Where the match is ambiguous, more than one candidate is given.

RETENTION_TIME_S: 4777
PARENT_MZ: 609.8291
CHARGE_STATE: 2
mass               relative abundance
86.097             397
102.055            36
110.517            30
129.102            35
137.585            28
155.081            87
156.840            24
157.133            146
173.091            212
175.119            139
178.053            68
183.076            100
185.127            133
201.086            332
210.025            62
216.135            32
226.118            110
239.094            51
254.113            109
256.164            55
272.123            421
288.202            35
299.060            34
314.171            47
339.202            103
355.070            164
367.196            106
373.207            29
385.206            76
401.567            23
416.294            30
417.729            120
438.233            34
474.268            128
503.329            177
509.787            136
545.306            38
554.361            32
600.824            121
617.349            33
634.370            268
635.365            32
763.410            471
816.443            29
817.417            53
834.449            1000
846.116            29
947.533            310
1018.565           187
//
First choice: EAALAEMSKLR
Probability: 99%
Molecular formula: C51H91N15O17S
Calculated mass: 1217.6438 Da
Explained intensity: 86%
Backbone bonds with an ion: 10 of 10
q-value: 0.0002
Precursor neutral mass: 1217.644 Da
Annotated peaks: 86.097 [immonium L/I] | 102.055 [a1+] | 157.133 [internal AL-CO] | 173.091 [a2+] | 175.119 [y1+] | 183.076 [b2-H2O+] | 185.127 [internal AL] | 201.086 [b2+] | 216.135 [internal SK] | 254.113 [b3-H2O+] | 256.164 [internal AAL] | 272.123 [b3+] | 288.202 [y2+] | 314.171 [internal LAE] | 367.196 [b4-H2O+] | 373.207 [y6-H2O++] | 385.206 [b4+] | 416.294 [y3+] | 417.729 [y7++] | 438.233 [b5-H2O+] | 474.268 [y8++] | 503.329 [y4+] | 509.787 [y9++] | 545.306 [y10++] | 600.824 [precursor-H2O++] | 617.349 [y5-NH3+] | 634.370 [y5+] | 763.410 [y6+] | 816.443 [y7-H2O+] | 817.417 [y7-NH3+] | 834.449 [y7+] | 947.533 [y8+] | 1018.565 [y9+]

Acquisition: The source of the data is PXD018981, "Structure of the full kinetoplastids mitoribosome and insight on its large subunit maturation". The study covers Leishmania tarentolae and Trypanosoma cruzi cruzi. Peptides were generated by digestion with trypsin. Instrument for these spectra: Q Exactive.